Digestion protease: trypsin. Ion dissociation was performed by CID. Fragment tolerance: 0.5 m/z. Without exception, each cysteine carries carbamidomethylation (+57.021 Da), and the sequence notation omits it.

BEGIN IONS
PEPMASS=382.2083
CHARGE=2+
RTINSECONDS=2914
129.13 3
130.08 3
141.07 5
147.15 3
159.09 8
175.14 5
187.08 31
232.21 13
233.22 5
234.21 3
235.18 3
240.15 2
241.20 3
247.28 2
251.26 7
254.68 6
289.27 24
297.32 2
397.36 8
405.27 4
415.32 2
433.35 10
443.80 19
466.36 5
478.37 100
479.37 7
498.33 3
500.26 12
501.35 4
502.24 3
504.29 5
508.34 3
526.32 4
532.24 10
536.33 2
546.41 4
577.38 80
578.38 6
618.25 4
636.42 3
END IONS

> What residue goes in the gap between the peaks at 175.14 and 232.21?
For a gap of 57.07, the match is glycine (G), with residue mass 57.02.

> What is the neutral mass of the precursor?
762.402 Da, calculated as (m/z − 1.00728) × 2.

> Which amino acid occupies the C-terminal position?
Arginine (R).

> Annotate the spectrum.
{"159.09": "a(2)", "175.14": "y(1)", "187.08": "b(2)", "232.21": "y(2)", "289.27": "y(5)^2+", "405.27": "a(4)", "415.32": "b(4)-H2O", "433.35": "b(4)", "478.37": "y(4)", "479.37": "y(4) M+1", "504.29": "a(5)", "532.24": "b(5)", "577.38": "y(5)", "578.38": "y(5) M+1"}

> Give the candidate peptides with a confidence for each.
GEVFVGR 0.95

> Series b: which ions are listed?
b2, b4 and b5.